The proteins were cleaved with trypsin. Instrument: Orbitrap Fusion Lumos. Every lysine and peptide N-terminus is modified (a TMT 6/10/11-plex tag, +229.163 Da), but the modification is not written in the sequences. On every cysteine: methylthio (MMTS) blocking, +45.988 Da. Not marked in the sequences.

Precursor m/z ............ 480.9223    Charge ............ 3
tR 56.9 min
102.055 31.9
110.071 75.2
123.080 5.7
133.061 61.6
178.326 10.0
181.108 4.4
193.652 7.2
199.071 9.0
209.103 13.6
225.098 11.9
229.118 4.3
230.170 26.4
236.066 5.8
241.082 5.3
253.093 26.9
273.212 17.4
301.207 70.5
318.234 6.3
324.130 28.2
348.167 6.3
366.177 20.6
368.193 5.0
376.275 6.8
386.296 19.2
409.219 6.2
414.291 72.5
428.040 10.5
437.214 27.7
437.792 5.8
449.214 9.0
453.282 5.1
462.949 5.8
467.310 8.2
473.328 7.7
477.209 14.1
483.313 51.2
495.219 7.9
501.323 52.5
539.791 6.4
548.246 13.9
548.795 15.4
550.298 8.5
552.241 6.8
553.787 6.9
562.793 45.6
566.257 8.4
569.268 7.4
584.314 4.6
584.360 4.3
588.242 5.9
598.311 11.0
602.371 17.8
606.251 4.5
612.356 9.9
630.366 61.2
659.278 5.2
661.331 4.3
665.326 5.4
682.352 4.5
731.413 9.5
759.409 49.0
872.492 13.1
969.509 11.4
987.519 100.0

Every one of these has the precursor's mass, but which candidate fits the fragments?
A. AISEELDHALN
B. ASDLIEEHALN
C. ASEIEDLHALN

AISEELDHALN (A). Matched b and y fragment ions: 12 for A, 5 for B and 8 for C.

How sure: 0.99
Peaks accounted for: {"102.055": "E immonium", "110.071": "H immonium", "133.061": "y1+", "181.108": "internal-HA-CO", "209.103": "internal-HA", "225.098": "internal-DH-CO", "229.118": "y2-NH3+", "230.170": "cleaved tag", "253.093": "internal-DH", "273.212": "a1+", "301.207": "b1+", "324.130": "internal-DHA", "366.177": "internal-LDH", "386.296": "a2+", "414.291": "b2+", "437.214": "y4-NH3+", "473.328": "a3+", "483.313": "b3-H2O+", "495.219": "internal-ELDH", "501.323": "b3+", "552.241": "y5-NH3+", "553.787": "b8-H2O++", "562.793": "b8++", "569.268": "y5+", "598.311": "b9++", "602.371": "a4+", "612.356": "b4-H2O+", "630.366": "b4+", "665.326": "y6-NH3+", "682.352": "y6+", "731.413": "a5+", "759.409": "b5+", "872.492": "b6+", "969.509": "b7-H2O+", "987.519": "b7+"}